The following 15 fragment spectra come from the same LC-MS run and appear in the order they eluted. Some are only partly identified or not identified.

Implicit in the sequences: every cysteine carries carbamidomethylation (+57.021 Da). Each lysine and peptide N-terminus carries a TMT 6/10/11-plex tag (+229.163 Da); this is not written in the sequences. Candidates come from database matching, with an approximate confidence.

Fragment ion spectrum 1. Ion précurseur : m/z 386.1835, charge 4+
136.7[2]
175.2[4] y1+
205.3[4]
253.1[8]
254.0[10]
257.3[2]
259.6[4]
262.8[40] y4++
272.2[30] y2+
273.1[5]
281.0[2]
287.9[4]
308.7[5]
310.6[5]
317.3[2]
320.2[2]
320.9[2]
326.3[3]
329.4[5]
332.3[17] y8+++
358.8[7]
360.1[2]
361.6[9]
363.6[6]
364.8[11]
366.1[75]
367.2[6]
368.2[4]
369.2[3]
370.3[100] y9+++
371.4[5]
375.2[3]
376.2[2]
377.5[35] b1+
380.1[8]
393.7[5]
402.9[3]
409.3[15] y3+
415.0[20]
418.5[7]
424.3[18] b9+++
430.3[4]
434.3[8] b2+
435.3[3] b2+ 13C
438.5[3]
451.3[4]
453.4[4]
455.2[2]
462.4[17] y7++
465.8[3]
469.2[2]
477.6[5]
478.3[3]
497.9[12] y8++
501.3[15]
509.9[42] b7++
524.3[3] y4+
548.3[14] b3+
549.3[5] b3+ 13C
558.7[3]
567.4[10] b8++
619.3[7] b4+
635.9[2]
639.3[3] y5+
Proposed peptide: FGNAM(ox)HDDHPR, probability 0.99

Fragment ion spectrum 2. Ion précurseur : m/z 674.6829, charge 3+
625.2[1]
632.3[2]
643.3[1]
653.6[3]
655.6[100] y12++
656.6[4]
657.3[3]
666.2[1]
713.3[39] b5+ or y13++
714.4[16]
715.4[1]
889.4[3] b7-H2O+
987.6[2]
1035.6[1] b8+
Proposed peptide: APAEDPPQPQHGPQAPR, probability 0.60 / anything else, probability 0.40

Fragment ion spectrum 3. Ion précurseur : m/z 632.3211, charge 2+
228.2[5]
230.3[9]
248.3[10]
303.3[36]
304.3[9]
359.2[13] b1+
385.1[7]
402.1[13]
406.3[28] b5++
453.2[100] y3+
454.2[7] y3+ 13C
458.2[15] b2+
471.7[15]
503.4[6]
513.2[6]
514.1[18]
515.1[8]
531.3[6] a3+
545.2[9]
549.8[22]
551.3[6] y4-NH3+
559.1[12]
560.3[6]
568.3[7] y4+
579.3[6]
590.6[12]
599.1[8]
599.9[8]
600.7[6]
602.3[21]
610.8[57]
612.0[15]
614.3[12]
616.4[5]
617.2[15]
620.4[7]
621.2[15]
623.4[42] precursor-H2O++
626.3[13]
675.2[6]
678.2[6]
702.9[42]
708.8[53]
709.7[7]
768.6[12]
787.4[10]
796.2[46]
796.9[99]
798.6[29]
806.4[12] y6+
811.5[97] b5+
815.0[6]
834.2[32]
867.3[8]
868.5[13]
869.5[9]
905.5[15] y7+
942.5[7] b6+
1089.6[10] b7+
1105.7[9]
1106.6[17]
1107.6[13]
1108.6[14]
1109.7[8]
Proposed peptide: EVTHDMFR, probability 0.99

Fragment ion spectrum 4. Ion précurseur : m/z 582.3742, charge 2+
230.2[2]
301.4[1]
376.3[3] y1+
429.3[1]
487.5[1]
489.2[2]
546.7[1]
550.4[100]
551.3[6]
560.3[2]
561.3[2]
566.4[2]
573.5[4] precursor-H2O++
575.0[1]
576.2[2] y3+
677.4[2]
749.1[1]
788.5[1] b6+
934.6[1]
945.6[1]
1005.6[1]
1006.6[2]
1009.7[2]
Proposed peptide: TGVTVTK, probability 0.40 / SVATSLK, probability 0.40 / GLSVTTK, probability 0.10
Different peptides fit this precursor.

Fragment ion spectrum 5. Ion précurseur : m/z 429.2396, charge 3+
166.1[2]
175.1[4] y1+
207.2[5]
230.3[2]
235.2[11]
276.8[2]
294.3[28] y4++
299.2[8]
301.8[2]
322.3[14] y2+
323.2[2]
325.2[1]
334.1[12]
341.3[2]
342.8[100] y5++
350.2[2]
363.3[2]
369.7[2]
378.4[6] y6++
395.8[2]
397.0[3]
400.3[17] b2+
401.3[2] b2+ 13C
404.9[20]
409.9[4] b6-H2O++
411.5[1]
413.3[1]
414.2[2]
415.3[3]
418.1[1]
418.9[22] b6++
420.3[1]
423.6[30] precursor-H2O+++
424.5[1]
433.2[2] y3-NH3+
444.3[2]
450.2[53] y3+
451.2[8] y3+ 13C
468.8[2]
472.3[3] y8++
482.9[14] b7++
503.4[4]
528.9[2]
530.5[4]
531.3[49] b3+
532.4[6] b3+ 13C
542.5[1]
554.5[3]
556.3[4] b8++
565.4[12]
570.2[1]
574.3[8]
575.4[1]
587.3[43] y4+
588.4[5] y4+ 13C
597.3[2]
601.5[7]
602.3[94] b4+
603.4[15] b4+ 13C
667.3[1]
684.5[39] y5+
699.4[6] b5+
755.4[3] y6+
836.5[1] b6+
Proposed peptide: LGMAPHQFR, probability 0.99

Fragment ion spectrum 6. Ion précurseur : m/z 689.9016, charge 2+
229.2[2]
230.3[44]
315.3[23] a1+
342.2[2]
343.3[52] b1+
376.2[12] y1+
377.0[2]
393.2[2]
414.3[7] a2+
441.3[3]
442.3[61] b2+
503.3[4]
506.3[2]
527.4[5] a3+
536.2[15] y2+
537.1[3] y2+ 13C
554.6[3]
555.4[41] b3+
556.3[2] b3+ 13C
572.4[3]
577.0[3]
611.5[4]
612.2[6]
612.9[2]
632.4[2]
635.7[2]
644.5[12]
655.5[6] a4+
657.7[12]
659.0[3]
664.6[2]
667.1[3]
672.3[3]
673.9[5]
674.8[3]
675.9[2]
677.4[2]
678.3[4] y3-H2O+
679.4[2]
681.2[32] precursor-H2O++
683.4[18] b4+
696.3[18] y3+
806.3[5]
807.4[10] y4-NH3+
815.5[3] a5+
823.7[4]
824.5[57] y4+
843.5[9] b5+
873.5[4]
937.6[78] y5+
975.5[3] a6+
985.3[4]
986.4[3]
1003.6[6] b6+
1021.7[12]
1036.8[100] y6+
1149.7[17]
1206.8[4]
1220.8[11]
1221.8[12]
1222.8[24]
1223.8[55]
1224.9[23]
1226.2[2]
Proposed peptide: IVIQCCK, probability 0.99

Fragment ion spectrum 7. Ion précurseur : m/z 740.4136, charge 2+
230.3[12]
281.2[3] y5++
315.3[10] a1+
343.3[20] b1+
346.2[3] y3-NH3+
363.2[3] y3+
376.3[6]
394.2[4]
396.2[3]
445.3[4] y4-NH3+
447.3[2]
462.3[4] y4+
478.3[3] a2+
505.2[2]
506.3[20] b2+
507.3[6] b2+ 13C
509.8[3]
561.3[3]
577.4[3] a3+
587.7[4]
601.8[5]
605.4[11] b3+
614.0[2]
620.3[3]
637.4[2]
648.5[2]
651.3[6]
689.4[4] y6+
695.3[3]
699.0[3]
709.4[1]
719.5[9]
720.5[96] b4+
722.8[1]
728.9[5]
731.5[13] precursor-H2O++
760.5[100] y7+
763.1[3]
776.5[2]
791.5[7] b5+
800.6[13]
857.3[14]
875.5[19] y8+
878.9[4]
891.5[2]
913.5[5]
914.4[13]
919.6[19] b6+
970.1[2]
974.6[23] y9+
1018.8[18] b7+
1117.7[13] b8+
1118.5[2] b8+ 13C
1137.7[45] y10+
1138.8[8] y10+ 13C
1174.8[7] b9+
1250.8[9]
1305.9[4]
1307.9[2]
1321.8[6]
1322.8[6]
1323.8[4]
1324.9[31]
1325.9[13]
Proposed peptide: LYVDAQVVGMR, probability 0.99

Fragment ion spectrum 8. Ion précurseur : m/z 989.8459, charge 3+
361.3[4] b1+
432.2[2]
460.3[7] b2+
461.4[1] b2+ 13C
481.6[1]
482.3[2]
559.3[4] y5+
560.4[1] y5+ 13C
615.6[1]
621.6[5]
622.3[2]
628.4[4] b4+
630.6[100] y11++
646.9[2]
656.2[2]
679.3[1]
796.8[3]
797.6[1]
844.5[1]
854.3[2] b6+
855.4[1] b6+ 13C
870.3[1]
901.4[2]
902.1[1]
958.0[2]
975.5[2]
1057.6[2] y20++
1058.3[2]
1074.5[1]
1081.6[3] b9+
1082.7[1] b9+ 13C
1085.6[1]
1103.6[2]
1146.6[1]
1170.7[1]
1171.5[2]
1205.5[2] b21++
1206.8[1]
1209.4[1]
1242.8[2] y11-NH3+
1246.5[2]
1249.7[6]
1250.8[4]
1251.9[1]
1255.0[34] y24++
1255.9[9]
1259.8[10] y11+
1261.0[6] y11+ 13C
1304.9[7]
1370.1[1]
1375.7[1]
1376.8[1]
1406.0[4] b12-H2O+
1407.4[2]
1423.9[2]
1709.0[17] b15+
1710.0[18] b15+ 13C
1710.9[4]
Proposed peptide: MVPAPEGGLQTIAVDPAECSRPSLSR, probability 0.90

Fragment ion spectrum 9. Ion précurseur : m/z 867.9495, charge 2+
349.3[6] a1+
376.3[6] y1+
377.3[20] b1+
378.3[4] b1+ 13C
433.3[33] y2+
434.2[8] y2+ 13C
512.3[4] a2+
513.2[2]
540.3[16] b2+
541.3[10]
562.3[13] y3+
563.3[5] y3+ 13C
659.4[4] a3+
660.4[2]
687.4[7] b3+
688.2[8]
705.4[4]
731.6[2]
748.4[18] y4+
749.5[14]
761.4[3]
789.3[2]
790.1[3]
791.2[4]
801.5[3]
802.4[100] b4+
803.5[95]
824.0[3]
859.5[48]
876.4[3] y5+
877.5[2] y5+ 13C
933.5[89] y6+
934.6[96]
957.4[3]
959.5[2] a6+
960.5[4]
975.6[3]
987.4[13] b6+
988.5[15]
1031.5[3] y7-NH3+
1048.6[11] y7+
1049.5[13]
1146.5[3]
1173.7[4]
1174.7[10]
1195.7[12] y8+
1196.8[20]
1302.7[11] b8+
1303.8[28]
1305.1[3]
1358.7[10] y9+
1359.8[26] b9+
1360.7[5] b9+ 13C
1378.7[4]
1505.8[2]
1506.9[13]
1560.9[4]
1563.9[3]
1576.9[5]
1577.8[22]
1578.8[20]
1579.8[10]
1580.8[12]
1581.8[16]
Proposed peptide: FYFDGQWEGK, probability 0.99

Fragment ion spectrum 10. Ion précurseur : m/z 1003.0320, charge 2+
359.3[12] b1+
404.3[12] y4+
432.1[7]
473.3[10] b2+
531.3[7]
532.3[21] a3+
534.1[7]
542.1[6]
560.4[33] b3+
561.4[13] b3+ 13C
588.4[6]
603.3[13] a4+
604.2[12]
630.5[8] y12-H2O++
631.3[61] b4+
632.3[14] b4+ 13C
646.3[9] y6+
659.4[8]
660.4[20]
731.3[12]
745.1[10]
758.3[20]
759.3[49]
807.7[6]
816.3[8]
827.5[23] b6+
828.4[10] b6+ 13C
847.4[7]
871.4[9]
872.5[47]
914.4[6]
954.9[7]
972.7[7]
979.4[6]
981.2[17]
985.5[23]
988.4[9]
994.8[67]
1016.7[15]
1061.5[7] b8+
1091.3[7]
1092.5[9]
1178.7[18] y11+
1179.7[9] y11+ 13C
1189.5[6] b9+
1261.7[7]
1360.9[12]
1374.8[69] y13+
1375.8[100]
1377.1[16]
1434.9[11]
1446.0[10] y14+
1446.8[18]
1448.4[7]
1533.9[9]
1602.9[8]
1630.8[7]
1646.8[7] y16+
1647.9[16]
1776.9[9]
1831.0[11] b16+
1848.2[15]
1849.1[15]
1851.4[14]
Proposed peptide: ENSAPVSFQAVLEATGR, probability 0.99

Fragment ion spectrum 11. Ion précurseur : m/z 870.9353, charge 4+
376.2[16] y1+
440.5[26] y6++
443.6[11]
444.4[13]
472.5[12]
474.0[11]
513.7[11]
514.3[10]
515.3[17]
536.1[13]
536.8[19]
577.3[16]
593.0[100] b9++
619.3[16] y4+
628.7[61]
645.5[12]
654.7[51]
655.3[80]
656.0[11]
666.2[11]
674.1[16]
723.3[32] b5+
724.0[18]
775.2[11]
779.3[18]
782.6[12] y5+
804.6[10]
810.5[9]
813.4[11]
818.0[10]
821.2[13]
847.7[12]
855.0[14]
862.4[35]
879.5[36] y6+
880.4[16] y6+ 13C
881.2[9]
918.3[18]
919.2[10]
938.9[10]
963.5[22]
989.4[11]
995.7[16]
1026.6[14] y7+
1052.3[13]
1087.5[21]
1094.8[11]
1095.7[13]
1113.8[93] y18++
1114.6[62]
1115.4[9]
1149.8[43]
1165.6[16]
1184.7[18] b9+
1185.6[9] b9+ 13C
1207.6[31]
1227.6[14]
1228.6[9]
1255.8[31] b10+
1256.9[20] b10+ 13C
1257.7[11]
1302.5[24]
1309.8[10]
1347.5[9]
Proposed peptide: APPPMYGQLAPTQQMM(ox)GQPGQFPYGADK, probability 0.45 / APPPMYGQLAPTQQM(ox)MGQPGQFPYGADK, probability 0.40
The site of the modification is ambiguous.

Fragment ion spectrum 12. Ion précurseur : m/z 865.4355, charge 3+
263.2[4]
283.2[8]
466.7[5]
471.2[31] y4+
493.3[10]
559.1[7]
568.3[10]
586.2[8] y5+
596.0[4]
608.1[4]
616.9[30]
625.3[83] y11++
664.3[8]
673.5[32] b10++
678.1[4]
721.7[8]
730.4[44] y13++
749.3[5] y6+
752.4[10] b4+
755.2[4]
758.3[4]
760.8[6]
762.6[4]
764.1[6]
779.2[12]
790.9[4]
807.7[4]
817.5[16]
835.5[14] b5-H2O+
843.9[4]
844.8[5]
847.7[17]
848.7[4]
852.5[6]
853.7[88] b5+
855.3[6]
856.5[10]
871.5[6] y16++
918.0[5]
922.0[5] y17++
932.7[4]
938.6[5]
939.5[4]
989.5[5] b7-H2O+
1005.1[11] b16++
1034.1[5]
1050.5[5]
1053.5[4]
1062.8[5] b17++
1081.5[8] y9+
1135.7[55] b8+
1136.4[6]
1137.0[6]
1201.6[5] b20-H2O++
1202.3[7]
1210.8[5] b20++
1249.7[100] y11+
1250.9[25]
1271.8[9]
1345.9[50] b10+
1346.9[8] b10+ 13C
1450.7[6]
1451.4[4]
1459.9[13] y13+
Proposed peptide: IDFFTPGQPIPAGM(ox)QYDPAQR, probability 0.90

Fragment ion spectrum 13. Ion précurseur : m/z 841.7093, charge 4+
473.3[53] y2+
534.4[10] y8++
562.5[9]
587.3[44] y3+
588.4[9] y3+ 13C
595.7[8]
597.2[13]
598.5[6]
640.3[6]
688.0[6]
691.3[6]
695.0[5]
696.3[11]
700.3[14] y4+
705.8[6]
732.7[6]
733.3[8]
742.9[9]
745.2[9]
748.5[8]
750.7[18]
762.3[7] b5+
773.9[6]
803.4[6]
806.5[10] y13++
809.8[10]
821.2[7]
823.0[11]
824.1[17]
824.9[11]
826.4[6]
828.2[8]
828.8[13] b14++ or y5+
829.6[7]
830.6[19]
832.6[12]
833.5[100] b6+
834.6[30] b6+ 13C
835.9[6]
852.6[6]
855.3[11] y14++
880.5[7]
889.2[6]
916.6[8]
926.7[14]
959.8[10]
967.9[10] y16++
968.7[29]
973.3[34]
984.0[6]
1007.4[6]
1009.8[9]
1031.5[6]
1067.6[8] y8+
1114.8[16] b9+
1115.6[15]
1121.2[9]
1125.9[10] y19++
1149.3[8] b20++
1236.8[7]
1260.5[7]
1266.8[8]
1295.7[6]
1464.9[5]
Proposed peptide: LSANFAPPSPAM(ox)PEPLFNLGPAAQLNPK, probability 0.90

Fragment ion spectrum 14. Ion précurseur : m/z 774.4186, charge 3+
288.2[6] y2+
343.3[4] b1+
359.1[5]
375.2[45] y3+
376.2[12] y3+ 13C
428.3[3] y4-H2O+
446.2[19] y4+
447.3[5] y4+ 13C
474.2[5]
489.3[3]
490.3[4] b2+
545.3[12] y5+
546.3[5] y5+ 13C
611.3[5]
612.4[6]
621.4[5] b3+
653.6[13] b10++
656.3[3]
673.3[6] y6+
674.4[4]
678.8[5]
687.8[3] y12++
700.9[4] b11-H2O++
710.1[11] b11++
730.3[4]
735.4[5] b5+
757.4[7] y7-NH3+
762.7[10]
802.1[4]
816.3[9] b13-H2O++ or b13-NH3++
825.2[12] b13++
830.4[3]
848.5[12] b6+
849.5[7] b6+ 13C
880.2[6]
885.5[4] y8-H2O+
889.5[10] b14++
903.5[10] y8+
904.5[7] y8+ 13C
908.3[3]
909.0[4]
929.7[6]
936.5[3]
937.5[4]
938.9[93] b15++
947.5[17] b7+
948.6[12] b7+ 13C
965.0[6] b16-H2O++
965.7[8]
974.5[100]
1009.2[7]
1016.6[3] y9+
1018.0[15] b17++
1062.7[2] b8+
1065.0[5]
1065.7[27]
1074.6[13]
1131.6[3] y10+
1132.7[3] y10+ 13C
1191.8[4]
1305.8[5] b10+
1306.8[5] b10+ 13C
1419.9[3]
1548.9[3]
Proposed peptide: IFMGGLVDQDLETQVASLR, probability 0.99

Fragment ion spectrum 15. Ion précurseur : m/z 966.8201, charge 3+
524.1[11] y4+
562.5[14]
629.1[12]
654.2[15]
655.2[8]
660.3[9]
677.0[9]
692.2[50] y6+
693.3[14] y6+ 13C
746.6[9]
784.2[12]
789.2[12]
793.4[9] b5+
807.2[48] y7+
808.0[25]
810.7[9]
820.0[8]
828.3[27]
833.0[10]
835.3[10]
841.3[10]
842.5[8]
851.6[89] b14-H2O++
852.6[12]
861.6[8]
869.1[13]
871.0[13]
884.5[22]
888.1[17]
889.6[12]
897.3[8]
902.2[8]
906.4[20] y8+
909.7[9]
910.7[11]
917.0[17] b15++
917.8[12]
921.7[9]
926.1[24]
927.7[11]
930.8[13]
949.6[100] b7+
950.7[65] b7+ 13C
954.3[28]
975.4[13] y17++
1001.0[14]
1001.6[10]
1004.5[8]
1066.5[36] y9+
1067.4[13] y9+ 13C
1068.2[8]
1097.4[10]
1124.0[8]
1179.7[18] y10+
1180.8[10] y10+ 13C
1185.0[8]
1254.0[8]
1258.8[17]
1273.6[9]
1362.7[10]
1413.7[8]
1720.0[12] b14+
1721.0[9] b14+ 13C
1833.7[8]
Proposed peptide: FLMTAGVPWGTETVLCVDPATM(ox)TR, probability 0.90

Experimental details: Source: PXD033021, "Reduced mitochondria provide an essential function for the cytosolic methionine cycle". The sample material stems from Paratrimastix pyriformis. Sample conditions: material: cells; tmt channels: differential centrifugation subcellular fractions (LOPIT). The proteins were cleaved with trypsin. Data were collected with CID fragmentation on Orbitrap Fusion. Fragments were measured at unit resolution, so match them within 0.5 m/z.